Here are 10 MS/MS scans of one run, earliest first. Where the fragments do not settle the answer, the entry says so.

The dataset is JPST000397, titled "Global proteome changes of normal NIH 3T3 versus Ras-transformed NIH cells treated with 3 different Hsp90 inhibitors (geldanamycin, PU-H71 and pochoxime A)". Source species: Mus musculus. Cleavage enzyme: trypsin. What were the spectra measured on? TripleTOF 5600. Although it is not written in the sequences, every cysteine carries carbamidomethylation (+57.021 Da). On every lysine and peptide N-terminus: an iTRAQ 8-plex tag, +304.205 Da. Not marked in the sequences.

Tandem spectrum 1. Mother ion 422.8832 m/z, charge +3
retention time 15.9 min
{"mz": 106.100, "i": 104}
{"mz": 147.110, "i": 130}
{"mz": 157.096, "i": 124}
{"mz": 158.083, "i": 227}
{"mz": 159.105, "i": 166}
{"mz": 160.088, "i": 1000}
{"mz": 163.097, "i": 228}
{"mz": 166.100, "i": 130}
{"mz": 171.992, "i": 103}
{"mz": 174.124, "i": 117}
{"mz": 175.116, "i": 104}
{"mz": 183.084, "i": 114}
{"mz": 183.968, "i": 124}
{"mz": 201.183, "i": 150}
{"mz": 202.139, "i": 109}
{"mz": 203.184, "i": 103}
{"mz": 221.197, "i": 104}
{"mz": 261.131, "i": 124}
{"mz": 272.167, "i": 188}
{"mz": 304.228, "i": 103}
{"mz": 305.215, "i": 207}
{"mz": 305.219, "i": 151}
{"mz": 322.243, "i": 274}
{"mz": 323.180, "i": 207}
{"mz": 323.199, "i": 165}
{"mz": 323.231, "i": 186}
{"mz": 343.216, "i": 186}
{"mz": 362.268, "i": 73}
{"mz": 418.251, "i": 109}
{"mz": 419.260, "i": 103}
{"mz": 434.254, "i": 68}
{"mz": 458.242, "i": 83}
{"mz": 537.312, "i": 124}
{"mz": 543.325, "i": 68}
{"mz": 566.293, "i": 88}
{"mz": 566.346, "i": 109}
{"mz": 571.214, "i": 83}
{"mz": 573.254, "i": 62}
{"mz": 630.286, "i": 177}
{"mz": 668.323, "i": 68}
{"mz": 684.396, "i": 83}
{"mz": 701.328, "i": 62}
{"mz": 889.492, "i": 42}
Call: AGFGGDDAPR
Chance of being right: 80%
Could also be: something else 20%
Fragment annotation: 175.116 = y1 +R; 272.167 = y2 +P; 343.216 = y3 +A; 458.242 = y4 +D; 573.254 = y5 +D; 630.286 = y6 +G

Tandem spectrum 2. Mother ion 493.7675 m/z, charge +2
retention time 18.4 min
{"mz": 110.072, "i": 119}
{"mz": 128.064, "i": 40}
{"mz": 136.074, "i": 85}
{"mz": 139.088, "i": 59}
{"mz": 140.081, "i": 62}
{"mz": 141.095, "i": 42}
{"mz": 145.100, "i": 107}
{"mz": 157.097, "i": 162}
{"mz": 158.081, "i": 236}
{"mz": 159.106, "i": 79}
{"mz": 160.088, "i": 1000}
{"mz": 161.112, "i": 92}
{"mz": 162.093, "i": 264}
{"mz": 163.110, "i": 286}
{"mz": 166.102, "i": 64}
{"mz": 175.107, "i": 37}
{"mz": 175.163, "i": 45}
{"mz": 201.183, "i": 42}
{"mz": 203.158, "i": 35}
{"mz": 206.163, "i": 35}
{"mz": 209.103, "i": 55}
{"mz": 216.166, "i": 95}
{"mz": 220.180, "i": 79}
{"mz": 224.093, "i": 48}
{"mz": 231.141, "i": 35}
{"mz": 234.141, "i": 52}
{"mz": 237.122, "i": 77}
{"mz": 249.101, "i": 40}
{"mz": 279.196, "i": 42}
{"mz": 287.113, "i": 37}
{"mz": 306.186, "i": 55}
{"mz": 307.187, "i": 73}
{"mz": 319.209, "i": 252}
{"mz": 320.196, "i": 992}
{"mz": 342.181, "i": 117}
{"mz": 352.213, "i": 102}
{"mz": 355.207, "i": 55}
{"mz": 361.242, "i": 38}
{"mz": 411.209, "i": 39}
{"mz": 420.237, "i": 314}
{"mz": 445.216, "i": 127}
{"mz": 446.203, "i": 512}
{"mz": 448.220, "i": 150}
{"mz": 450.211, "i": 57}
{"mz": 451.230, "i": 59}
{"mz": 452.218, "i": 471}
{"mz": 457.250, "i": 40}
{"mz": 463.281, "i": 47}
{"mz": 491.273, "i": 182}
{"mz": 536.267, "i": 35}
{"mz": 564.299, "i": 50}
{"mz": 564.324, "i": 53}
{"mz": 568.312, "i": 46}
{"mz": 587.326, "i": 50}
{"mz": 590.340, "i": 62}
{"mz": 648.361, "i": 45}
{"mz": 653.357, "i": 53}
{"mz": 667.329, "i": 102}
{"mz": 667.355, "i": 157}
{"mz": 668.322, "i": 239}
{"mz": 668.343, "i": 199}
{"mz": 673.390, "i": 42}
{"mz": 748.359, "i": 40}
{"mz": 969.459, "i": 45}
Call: no confident match

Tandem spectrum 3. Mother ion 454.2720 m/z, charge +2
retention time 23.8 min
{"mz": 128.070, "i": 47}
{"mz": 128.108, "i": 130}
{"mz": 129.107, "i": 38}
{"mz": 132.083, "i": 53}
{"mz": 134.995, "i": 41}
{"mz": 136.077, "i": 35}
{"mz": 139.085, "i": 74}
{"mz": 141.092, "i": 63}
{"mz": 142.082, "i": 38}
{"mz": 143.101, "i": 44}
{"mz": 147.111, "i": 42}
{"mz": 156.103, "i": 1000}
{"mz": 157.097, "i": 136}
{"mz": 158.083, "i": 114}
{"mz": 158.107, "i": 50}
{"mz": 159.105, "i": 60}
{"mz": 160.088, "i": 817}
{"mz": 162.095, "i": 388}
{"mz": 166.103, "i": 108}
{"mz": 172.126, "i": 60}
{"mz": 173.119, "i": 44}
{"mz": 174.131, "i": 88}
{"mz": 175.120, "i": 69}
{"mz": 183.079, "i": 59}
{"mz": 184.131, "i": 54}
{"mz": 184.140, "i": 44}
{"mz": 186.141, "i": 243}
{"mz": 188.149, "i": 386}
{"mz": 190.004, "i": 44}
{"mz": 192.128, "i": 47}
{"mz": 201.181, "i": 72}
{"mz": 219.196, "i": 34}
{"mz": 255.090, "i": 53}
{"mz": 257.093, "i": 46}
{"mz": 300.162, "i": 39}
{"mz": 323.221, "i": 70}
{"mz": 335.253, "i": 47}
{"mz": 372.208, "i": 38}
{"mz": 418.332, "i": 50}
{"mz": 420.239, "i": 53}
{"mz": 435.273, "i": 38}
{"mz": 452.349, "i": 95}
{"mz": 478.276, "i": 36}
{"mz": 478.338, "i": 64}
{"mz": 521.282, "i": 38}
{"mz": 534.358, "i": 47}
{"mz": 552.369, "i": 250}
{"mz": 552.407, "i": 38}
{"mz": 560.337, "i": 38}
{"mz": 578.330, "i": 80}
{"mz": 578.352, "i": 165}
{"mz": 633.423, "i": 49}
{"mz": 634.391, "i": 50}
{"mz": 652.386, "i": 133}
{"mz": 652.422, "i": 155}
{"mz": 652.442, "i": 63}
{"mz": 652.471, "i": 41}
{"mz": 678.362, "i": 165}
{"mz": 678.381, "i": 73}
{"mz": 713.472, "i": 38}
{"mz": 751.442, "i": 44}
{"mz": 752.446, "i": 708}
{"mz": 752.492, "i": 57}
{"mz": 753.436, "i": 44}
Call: no confident match

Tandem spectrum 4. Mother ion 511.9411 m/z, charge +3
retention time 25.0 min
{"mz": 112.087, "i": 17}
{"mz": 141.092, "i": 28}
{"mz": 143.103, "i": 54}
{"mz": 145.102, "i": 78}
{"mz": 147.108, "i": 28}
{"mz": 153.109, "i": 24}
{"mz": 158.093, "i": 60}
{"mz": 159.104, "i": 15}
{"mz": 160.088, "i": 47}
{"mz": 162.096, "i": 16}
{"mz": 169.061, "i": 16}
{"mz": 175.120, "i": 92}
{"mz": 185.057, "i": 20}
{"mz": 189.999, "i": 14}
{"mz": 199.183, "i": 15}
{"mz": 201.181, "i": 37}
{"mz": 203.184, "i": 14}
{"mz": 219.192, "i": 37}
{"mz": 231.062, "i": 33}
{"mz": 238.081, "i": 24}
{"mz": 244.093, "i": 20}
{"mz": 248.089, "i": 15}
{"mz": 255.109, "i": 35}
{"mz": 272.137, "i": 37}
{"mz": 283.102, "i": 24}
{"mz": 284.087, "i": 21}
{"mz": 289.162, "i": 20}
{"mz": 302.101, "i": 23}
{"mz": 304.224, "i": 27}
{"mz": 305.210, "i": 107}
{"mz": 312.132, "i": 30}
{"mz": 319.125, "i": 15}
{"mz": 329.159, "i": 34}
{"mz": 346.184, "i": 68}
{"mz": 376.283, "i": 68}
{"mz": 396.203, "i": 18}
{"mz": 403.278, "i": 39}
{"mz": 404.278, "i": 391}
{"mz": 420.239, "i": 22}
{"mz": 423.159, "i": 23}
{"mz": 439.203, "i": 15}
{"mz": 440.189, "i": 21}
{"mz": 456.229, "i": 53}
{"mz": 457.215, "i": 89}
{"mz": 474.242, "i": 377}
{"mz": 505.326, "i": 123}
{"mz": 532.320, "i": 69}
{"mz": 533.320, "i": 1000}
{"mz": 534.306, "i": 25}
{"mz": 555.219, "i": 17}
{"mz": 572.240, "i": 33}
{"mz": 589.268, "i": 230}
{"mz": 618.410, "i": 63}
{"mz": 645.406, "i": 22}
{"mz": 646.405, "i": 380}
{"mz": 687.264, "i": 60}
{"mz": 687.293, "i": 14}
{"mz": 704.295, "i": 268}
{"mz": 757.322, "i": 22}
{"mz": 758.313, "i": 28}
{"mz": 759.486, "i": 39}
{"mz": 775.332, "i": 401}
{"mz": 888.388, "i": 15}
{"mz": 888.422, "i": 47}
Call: unidentified

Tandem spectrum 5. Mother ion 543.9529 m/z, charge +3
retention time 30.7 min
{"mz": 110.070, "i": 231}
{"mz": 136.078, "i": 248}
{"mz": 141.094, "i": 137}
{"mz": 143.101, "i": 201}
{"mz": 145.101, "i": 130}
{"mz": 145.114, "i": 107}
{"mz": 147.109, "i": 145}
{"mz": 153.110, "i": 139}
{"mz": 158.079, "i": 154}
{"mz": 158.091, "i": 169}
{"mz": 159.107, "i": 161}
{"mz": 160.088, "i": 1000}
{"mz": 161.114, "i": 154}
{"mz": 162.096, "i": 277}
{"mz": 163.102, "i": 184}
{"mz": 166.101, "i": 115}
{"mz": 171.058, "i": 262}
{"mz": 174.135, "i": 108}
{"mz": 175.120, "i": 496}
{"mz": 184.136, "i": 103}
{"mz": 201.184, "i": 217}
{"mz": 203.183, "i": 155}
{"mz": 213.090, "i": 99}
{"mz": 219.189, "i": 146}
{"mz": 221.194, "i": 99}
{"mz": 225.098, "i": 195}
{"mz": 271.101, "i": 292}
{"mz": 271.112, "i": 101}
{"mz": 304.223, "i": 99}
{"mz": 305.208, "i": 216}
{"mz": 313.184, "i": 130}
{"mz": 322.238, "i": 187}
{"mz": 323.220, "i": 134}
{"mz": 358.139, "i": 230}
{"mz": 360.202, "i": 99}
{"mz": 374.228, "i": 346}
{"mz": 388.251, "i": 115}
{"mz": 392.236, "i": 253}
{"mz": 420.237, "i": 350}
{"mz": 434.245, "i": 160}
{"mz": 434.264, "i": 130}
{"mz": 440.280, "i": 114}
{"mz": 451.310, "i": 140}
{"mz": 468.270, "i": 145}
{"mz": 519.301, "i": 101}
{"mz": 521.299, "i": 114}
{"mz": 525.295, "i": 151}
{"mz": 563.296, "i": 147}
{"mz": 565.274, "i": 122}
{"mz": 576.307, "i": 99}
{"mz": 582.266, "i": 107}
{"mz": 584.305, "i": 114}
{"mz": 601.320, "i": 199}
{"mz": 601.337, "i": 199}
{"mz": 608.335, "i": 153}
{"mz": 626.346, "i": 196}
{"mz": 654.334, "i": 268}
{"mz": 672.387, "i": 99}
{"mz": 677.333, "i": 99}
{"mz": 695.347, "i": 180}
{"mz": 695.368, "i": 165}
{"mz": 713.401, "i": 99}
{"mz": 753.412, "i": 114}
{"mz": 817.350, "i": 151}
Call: YGEVFEPTVER
Chance of being right: 55%
Could also be: something else 45%
Fragment annotation: 175.120 = y1 +R; 601.337 = y5; 468.270 = b1 +Y; 525.295 = b2 +G; 654.334 = b3 +E; 753.412 = b4 +V; 158.091 = y1-NH3; 584.305 = y5-NH3; 440.280 = a1; 626.346 = a3; 136.078 = immonium Y

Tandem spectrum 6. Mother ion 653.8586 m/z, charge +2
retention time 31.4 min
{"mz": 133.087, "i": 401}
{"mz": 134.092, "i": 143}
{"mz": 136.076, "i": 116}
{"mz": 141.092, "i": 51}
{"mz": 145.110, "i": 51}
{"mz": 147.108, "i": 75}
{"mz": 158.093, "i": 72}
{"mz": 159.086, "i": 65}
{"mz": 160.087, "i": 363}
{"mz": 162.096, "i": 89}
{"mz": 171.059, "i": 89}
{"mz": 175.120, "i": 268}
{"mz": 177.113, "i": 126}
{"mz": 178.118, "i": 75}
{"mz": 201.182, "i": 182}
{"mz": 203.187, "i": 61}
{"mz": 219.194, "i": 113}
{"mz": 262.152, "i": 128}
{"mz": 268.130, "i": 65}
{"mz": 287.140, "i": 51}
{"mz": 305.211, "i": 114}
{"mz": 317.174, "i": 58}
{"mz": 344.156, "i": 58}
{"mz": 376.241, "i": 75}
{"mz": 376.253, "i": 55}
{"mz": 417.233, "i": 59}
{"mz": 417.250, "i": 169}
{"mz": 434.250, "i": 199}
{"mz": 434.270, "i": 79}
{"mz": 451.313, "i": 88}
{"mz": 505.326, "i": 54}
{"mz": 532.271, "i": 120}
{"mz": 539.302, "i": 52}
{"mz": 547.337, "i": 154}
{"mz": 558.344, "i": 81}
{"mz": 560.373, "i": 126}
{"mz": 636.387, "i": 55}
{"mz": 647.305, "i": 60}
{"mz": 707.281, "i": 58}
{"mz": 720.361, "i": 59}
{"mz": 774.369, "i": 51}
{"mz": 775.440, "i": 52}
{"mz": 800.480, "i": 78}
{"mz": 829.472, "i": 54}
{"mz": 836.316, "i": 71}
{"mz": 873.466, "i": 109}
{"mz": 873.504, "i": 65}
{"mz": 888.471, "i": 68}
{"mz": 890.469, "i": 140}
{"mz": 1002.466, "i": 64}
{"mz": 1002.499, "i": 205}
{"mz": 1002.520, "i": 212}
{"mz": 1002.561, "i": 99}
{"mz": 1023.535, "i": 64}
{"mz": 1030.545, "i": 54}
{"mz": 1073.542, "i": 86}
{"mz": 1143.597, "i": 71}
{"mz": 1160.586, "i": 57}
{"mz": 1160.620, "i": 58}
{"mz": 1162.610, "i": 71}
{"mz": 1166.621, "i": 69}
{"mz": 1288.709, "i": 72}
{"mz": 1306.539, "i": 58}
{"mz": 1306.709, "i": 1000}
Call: ELIDDIER
Chance of being right: 85%
Could also be: something else 15%
Fragment annotation: 175.120 = y1 +R; 417.250 = y3 +IE; 532.271 = y4 +D; 647.305 = y5 +D; 873.466 = y7 +LI; 434.250 = b1 +E; 547.337 = b2 +L; 775.440 = b4 +ID; 890.469 = b5 +D; 158.093 = y1-NH3; 287.140 = y2-NH3; 1306.709 = p; 305.211 = intact tag

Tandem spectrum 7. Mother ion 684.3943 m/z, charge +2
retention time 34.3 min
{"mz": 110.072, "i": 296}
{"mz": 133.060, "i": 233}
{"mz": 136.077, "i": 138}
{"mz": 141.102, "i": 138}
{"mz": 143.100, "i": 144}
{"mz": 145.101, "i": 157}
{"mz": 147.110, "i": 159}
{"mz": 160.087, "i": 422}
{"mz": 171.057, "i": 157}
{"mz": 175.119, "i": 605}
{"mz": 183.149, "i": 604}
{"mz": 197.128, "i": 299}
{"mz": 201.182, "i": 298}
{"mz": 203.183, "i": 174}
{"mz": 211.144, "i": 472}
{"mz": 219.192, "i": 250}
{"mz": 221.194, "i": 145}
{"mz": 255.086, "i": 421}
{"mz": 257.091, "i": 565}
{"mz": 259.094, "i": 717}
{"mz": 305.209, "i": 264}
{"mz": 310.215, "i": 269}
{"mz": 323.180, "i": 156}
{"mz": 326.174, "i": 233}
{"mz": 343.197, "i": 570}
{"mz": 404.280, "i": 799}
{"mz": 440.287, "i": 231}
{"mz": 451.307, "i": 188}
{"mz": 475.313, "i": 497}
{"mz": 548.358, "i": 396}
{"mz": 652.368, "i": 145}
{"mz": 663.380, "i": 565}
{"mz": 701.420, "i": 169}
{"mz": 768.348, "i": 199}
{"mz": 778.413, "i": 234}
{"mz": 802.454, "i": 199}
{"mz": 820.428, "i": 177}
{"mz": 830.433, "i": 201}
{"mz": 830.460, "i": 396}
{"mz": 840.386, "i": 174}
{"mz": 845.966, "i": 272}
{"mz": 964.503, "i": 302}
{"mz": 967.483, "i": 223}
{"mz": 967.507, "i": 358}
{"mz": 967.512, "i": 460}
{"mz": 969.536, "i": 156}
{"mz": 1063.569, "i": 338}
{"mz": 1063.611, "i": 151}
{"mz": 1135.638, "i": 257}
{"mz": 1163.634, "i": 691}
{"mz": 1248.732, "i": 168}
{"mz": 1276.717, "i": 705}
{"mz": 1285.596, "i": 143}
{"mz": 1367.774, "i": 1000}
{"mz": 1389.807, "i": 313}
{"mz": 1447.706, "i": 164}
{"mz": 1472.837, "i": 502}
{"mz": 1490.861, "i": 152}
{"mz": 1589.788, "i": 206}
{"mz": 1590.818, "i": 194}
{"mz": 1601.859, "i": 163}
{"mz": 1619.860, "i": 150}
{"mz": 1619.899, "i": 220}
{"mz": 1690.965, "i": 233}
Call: unidentified

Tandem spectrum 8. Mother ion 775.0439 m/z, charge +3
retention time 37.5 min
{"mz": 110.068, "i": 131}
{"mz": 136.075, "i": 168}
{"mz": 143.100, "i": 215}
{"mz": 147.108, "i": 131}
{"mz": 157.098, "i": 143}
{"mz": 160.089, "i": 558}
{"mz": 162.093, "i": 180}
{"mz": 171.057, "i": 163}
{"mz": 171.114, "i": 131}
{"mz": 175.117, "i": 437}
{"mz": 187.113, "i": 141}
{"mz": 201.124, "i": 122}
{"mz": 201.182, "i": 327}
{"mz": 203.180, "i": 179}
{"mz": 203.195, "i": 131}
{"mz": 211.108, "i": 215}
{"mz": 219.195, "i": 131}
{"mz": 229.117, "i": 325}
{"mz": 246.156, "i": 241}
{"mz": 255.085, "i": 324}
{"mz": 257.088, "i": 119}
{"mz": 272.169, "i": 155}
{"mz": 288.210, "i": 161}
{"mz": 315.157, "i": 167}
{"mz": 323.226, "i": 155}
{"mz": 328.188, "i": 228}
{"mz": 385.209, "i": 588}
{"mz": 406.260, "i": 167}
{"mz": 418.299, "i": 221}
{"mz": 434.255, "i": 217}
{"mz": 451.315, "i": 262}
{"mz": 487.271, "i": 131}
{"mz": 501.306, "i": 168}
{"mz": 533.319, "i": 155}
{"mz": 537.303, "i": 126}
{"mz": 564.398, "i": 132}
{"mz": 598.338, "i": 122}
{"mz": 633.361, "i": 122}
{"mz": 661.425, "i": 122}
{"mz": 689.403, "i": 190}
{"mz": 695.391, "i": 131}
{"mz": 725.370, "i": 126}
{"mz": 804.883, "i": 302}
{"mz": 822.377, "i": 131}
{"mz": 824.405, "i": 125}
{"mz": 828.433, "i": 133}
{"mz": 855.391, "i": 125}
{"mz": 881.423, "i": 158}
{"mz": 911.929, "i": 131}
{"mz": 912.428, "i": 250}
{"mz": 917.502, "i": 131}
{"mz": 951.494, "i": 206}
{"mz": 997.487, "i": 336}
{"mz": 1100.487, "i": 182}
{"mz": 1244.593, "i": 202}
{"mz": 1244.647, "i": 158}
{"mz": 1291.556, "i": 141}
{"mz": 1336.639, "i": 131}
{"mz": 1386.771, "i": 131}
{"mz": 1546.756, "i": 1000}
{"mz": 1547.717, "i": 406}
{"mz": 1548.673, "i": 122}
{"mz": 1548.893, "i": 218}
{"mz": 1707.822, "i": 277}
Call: not identified

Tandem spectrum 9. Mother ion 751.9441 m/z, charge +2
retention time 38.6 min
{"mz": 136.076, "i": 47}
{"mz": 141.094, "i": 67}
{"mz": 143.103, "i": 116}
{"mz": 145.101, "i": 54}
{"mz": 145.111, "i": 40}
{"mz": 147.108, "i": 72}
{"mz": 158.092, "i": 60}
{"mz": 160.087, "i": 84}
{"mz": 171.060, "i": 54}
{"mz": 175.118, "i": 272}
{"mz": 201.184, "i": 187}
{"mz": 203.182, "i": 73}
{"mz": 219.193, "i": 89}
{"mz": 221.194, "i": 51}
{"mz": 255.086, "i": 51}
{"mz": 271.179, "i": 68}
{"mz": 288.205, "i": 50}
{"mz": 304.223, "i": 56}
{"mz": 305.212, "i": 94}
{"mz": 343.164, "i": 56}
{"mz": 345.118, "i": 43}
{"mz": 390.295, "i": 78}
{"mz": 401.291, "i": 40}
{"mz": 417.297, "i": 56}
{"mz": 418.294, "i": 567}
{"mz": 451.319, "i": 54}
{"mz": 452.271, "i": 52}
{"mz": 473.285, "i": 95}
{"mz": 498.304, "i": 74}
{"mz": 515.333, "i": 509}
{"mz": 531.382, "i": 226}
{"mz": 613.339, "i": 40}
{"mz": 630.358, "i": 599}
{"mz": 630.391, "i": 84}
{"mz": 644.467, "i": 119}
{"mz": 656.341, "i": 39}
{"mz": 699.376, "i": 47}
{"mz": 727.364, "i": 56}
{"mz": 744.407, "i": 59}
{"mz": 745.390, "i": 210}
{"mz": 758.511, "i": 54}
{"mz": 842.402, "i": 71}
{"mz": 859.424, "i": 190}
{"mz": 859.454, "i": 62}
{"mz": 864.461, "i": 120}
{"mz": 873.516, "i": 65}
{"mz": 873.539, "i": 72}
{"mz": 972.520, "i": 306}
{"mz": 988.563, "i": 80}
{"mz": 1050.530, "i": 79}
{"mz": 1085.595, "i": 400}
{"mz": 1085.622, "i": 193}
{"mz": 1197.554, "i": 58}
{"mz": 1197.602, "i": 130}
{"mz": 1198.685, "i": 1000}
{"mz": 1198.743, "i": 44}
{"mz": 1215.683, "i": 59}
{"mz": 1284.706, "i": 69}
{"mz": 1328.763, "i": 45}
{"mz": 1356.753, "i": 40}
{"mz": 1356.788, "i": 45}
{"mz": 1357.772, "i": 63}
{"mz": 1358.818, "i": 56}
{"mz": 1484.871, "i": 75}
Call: not identified

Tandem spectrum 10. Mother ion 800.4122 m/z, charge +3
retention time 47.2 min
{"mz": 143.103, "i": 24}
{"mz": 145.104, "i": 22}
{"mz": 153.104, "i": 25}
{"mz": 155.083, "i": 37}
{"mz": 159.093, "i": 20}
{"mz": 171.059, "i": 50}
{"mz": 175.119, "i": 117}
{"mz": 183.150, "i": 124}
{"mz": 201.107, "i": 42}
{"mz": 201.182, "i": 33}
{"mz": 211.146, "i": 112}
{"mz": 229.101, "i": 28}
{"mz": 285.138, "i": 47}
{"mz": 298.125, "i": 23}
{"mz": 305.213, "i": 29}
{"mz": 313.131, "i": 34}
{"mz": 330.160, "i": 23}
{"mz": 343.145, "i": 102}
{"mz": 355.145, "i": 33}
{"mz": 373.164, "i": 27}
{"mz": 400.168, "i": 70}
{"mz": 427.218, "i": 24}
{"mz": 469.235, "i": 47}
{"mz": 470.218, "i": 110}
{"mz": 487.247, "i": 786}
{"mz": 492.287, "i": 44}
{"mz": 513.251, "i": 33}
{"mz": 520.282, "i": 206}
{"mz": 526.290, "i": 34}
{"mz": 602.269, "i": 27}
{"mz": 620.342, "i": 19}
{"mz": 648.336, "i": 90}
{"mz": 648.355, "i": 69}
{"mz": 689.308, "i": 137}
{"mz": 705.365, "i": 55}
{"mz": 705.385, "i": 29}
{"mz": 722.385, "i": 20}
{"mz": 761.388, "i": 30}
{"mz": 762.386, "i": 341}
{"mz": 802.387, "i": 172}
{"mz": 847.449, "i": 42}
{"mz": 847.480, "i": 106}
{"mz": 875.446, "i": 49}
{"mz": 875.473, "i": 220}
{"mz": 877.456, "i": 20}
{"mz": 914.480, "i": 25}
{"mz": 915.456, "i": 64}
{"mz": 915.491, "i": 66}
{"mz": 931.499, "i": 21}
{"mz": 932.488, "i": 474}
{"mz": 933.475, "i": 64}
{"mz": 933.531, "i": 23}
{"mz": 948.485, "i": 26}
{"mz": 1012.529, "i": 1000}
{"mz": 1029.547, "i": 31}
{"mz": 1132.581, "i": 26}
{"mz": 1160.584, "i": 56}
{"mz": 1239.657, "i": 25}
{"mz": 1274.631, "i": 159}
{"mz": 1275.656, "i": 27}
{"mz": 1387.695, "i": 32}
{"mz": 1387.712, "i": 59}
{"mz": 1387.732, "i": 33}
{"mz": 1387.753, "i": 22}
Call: no reliable match